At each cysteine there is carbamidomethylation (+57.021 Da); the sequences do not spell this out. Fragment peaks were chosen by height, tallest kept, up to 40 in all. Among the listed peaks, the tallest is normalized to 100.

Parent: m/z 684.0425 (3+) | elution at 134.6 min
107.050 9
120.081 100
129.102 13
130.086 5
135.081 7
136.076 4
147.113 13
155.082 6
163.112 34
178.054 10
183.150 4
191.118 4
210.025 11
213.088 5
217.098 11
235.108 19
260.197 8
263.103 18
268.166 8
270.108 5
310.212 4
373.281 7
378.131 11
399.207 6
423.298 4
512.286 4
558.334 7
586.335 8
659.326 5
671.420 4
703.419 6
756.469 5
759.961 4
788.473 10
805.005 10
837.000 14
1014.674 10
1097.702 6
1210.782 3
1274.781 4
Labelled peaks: imm(F) = 120.08, y1-H2O = 129.10, y1-NH3 = 130.09, y1 = 147.11, int(PG) = 155.08, int(DP) = 213.09, a2 = 235.11, y2 = 260.20, b2 = 263.10, int(PGL) = 268.17, int(DPG) = 270.11, int(PLV) = 310.21, y3 = 373.28, b3 = 378.13, int(PGLM) = 399.21, int(PLVL) = 423.30, y15+++ = 558.33, int(PGLMLM(+15.99)) = 659.33, y12-CH4SO++ = 671.42, y12++ = 703.42, y14-CH4SO++ = 756.47, y13++ = 759.96, y14++ = 788.47, y15-CH4SO++ = 805.01, y15++ = 837.00, y9 = 1014.67, y10-CH4SO = 1097.70, y11 = 1274.78
Possible peptides: {"FDDPGLMLM(+15.99)GFKPLVLLK": 0.80, "FDDPGLM(+15.99)LMGFKPLVLLK": 0.20}
Source protein: X-ray repair cross-complementing protein 6 (XRCC6, P12956); Species: Homo sapiens; Observed mass: 2049.106 Da

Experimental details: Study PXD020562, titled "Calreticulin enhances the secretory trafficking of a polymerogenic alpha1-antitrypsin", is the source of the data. Sample origin: Homo sapiens. Recorded for this sample: strain: Huh7.5; material: hepatoma cells; treatment: transfected with eYFP-ATZ; extract: GFP-Trap pull-down of eYFP-ATZ. The peptides result from digestion with trypsin. MS/MS fragmentation: HCD.